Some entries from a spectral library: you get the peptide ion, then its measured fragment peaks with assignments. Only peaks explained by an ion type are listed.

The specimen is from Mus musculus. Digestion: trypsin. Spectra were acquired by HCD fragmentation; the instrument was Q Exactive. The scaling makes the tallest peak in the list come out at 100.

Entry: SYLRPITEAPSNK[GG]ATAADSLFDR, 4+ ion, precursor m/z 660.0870
BEGIN PEAKS
[203.07, 5] <internal DS>;
[223.11, 99] <a2>;
[231.10, 12] <internal TE>;
[251.10, 26] <b2>;
[290.15, 17] <y2>;
[407.24, 6] <b7-H2O++>;
[420.19, 7] <y3-NH3>;
[437.21, 86] <y3>;
[471.76, 17] <b8-H2O++>;
[480.76, 15] <b8++>;
[516.28, 17] <b9++>;
[520.29, 20] <b4>;
[541.27, 22] <internal PSNK[GG]>;
[550.30, 41] <y4>;
[612.31, 35] <internal PSNK[GG]A>;
[637.33, 79] <y5>;
[702.43, 16] <a6>;
[730.43, 28] <b6>;
[752.36, 86] <y6>;
[786.42, 5] <b13++>;
[794.89, 19] <y14-H2O++>;
[795.39, 25] <y14-NH3++>;
[803.89, 71] <y14++>;
[813.45, 20] <b7-H2O>;
[823.39, 64] <y7>;
[831.47, 20] <b7>;
[839.42, 7] <y15++>;
[894.43, 46] <y8>;
[932.52, 19] <a8>;
[960.51, 100] <b8>;
[995.48, 65] <y9>;
[1003.55, 19] <a9>;
[1031.55, 88] <b9>;
[1066.51, 50] <y10>;
[1215.64, 6] <b11>;
[1329.67, 6] <b12>
END PEAKS
Confidence: 99%

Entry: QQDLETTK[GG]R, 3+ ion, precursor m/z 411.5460
BEGIN PEAKS
[86.10, 89] <imm L/I>;
[101.07, 19] <a1>;
[102.06, 100] <imm E>;
[175.12, 46] <y1>;
[201.12, 56] <internal DL-CO>;
[229.12, 24] <internal DL>;
[240.10, 47] <b2-NH3>;
[257.12, 8] <b2>;
[259.66, 8] <y3++>;
[310.18, 6] <y4++>;
[354.14, 47] <b3-H2O>;
[355.12, 75] <b3-NH3>;
[372.15, 26] <b3>;
[417.26, 44] <y2>;
[467.22, 50] <b4-H2O>;
[485.23, 19] <b4>;
[518.31, 70] <y3>;
[596.27, 24] <b5-H2O>;
[619.35, 85] <y4>;
[730.38, 17] <y5-H2O>;
[748.39, 29] <y5>
END PEAKS
Confidence: 99%

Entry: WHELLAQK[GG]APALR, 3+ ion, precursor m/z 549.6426
BEGIN PEAKS
[141.10, 8] <internal AP-CO>;
[159.09, 18] <imm W>;
[169.10, 3] <internal AP>;
[175.12, 15] <y1>;
[200.10, 2] <internal AQ>;
[228.65, 18] <y4++>;
[240.13, 3] <internal APA>;
[264.17, 2] <y5++>;
[267.11, 3] <internal HE>;
[282.18, 2] <internal PAL>;
[286.19, 2] <internal K[GG]A-CO>;
[314.18, 11] <internal K[GG]A>;
[324.15, 32] <b2>;
[359.24, 7] <y3>;
[380.19, 2] <internal HEL>;
[439.27, 3] <y4-NH3>;
[440.76, 9] <y7-NH3++>;
[442.24, 3] <internal AQK[GG]>;
[453.19, 16] <b3>;
[456.29, 100] <y4>;
[493.28, 6] <internal HELL>;
[527.33, 61] <y5>;
[566.27, 13] <b4>;
[679.36, 20] <b5>;
[722.40, 3] <y12-NH3++>;
[750.39, 19] <b6>;
[769.47, 23] <y6>;
[861.43, 6] <b7-NH3>;
[878.46, 15] <b7>;
[897.53, 7] <y7>;
[968.56, 6] <y8>
END PEAKS
Confidence: 99%

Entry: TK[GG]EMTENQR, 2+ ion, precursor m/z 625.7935
BEGIN PEAKS
[175.12, 6] <y1>;
[344.19, 18] <b2>;
[372.19, 2] <internal K[GG]E>;
[417.22, 8] <y3>;
[455.22, 2] <b3-H2O>;
[473.24, 11] <b3>;
[546.27, 13] <y4>;
[575.27, 13] <y8++>;
[616.79, 3] <parent-H2O++>;
[647.31, 26] <y5>;
[778.35, 41] <y6>;
[889.38, 8] <y7-H2O>;
[907.39, 100] <y7>
END PEAKS
Confidence: 99%